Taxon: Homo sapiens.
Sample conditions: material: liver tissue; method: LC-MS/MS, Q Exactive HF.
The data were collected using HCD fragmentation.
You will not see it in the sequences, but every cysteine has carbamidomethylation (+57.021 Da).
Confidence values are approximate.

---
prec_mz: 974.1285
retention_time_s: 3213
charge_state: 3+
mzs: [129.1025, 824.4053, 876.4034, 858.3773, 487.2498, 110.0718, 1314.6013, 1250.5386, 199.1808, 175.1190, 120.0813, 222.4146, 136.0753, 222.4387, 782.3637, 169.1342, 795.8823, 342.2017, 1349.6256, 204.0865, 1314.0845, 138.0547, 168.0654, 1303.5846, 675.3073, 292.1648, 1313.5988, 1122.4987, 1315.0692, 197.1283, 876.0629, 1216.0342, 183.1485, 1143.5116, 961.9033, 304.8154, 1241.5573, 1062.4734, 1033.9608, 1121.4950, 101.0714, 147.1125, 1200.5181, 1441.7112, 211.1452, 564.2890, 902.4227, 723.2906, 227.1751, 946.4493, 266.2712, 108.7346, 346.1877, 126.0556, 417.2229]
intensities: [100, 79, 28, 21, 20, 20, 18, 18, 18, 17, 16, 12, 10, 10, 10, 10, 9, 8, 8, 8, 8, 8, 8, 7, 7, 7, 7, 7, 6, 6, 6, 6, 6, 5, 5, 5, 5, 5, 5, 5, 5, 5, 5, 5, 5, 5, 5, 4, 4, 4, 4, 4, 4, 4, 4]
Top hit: (+43.01)-N(+0.98)KPGLKYKPVCNQVECHPYFNQR, tentative or (+43.01)-NKPGLKYKPVCN(+0.98)QVECHPYFNQR, doubtful or (+43.01)-NKPGLKYKPVCNQ(+0.98)VECHPYFNQR, doubtful or (+43.01)-NKPGLKYKPVCNQVECHPYFNQR via the M+1 peak, doubtful
Observed mass: 2919.364 Da
Peaks accounted for (top candidate):
Q immonium	101.0714
H immonium	110.0718
F immonium	120.0813
Y immonium	136.0753
y1	175.1190
y3	417.2229
y4	564.2890
y10^2	675.3073
y6	824.4053
y8	1121.4950
y8 M+1	1122.4987
y9	1250.5386